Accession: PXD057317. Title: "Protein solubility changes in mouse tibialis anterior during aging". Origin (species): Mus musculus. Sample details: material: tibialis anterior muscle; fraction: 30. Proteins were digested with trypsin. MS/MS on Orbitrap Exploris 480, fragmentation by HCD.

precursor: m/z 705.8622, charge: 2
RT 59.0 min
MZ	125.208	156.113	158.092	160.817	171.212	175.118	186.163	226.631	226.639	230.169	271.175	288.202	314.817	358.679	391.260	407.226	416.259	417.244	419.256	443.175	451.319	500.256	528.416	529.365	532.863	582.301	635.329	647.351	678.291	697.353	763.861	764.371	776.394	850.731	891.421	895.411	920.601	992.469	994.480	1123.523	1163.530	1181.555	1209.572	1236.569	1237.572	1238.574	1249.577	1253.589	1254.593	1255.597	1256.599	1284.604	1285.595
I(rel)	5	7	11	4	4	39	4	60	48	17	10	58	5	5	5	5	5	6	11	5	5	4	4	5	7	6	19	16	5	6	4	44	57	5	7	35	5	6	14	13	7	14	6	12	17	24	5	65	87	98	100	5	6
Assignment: [TMTpro]-NTDEMVELR, 99%
Modified residues: a TMTpro tag on the N-terminus | Formula: C52[13C]7H100N14[15N]2O21S | Theoretical neutral mass: 1409.7145 Da | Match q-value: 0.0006 | Taxon: Mus musculus | Stretches of unproven order: none
Annotated peaks:
158.092: y1-NH3
175.118: y1
271.175: y2-NH3
288.202: y2
391.260: a1
417.244: y3
419.256: b1
635.329: b3
647.351: y5
697.353: parent-NH3++
764.371: b4
776.394: y6
891.421: y7
895.411: b5
992.469: y8
994.480: b6
1123.523: b7